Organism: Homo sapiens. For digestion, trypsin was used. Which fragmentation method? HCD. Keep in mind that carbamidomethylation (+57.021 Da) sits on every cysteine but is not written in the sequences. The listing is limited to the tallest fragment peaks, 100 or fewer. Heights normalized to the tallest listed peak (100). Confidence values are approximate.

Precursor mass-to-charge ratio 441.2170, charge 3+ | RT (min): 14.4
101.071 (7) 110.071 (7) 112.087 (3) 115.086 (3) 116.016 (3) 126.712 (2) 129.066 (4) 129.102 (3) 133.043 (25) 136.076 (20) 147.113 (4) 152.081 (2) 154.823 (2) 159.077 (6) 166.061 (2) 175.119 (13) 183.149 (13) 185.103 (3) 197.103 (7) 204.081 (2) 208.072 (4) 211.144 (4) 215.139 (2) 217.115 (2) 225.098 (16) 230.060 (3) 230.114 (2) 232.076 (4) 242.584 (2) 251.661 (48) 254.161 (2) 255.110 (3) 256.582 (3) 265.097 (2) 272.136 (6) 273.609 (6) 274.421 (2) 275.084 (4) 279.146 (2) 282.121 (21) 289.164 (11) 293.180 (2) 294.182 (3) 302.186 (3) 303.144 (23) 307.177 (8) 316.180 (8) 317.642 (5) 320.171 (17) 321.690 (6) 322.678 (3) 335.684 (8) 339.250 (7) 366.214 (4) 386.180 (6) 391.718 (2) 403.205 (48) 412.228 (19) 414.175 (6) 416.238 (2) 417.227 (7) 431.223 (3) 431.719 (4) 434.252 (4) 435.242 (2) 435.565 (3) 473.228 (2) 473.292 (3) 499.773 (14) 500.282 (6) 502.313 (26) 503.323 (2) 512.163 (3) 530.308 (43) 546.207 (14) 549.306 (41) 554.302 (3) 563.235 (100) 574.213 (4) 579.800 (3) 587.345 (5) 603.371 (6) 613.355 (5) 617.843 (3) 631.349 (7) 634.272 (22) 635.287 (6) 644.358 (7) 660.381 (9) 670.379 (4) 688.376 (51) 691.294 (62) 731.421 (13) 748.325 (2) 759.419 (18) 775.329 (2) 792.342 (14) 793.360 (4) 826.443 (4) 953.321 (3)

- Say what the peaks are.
  175.119 y1 +R
289.164 y2 +N
403.205 y3 +N
563.235 y4 +C
282.121 y4++
634.272 y5 +A
317.642 y5++
691.294 y6 +G
792.342 y7 +T
579.800 y10++ +RPI
320.171 b2 +YR
417.227 b3 +P
530.308 b4 +I
631.349 b5 +T
316.180 b5++
688.376 b6 +G
759.419 b7 +A
272.136 y2-NH3
386.180 y3-NH3
546.207 y4-NH3
273.609 y4-NH3++
303.144 b2-NH3
307.177 b5-H2O++
335.684 b6-H2O++
502.313 a4
660.381 a6
731.421 a7
101.071 internal GA-CO
129.066 internal GA
159.077 internal TG
183.149 internal PI-CO
204.081 internal AC-CO
211.144 internal PI
215.139 internal IT
230.114 internal TGA
232.076 internal AC
254.161 internal RP
112.087 immonium R-NH3
133.043 immonium C(cam)
136.076 immonium Y

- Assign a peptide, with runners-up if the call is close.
  YRPITGACNNR [99%]

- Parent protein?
  Thyroid peroxidase (TPO, P07202), residues 151 to 161.

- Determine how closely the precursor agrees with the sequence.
  The theoretical m/z is 441.2192, which gives an error of -4.9 ppm.